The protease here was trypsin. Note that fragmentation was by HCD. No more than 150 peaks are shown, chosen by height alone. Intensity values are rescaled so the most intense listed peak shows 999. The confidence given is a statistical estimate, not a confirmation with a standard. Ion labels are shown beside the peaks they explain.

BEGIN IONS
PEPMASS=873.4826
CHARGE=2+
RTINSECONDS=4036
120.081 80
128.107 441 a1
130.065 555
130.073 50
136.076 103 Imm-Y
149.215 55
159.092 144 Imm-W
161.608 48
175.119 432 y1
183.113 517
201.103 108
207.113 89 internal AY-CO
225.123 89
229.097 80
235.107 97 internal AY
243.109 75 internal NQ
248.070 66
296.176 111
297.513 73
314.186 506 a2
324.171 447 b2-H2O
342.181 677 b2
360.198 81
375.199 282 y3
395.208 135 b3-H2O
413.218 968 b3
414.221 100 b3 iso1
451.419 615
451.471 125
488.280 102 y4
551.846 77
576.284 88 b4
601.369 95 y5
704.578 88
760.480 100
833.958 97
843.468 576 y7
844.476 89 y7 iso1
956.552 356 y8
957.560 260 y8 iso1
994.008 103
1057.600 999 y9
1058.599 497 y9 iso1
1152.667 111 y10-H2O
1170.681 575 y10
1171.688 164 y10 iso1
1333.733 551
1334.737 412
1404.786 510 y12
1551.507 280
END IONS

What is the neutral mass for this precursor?
By the relation M = (m/z − 1.00728) × 2, M is 1744.951 Da.

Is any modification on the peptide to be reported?
Affirmative: acetylation on the N-terminus.

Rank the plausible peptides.
[Acetyl]-LWAYLTINQLLAER
Assignment confidence: secure
Also possible: none close